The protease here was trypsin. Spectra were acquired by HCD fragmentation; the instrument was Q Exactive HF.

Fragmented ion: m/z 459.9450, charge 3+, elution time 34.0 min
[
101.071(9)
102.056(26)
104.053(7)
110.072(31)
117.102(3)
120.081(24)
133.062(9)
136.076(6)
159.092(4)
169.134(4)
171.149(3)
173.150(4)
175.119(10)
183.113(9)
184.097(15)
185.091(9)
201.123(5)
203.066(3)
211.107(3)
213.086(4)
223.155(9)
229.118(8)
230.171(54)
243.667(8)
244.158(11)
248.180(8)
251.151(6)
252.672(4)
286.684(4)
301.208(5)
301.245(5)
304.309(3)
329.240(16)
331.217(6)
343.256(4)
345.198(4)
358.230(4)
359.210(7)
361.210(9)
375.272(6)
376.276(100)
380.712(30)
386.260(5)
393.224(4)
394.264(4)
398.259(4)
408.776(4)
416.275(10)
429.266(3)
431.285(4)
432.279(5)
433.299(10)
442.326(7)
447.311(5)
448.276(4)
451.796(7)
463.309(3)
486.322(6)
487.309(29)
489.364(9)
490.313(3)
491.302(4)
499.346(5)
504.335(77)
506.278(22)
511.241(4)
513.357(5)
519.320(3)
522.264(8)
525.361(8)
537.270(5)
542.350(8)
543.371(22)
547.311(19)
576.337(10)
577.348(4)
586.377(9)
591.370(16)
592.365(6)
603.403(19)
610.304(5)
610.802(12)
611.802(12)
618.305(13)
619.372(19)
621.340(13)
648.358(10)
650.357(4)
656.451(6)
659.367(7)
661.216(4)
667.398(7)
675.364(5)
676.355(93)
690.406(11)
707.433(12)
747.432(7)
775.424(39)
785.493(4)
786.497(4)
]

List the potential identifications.
[+229.1629]-VSMEVVQK[+229.1629] (confidence 99%)

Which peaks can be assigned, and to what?
y1 (376.276); y2 (504.335); y2^2 (252.672); y3 (603.403); b1 (329.240); b2 (416.275); b3 (547.311); b4 (676.355); b5 (775.424); y2-H2O (486.322); y2-NH3 (487.309); y2-NH3^2 (244.158); y3-NH3 (586.377); b2-H2O (398.259); a1 (301.245); a3 (519.320); a4 (648.358); a5 (747.432); immonium Q (101.071); immonium E (102.056); immonium M (104.053); whole tag (230.171)

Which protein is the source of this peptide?
Crystallin zeta like 1 (Cryzl1, Q5XI39), residues 330 to 337.

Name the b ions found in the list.
b1, b2, b3, b4 and b5.

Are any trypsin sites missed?
None present.

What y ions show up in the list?
y1, y2 and y3.